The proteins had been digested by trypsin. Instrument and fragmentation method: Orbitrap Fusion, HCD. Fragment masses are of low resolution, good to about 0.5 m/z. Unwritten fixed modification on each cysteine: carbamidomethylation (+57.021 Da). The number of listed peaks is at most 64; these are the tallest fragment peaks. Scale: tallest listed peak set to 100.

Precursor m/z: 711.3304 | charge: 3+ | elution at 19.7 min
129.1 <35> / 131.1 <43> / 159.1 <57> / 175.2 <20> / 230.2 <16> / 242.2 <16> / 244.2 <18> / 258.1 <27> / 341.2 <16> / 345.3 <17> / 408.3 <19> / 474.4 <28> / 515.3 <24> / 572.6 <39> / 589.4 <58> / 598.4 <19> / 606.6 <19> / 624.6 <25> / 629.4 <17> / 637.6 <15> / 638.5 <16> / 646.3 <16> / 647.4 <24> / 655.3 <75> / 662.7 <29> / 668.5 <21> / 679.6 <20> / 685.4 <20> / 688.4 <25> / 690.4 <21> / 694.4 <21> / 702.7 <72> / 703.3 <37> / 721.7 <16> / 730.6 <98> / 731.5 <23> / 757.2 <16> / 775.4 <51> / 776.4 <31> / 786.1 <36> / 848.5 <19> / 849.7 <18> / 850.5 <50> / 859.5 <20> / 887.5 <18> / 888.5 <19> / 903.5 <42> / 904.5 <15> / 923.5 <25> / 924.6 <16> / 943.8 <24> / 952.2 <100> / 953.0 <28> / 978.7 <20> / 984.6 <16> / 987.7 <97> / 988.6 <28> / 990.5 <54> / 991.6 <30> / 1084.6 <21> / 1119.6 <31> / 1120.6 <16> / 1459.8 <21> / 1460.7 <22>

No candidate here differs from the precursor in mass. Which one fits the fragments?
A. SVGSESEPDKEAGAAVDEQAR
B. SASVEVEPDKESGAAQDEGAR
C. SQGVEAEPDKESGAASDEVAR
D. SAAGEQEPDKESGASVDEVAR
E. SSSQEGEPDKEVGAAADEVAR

SAAGEQEPDKESGASVDEVAR (D).

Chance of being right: 99%
Assigned peaks: 175.2 y1 | 345.3 y3 | 474.4 y4 | 589.4 y5 | 688.4 y6 | 775.4 y7 | 903.5 y9 | 990.5 y10 | 1119.6 y11 | 624.6 y12 2+ | 1459.8 y14 | 730.6 y14 2+ | 923.5 y17 2+ | 952.2 y18 2+ | 987.7 y19 2+ | 159.1 b2 | 230.2 b3 | 679.6 b14 2+ | 655.3 b7-H2O | 131.1 a2 | 776.4 y7 isotope | 904.5 y9 isotope | 991.6 y10 isotope | 1120.6 y11 isotope | 1460.7 y14 isotope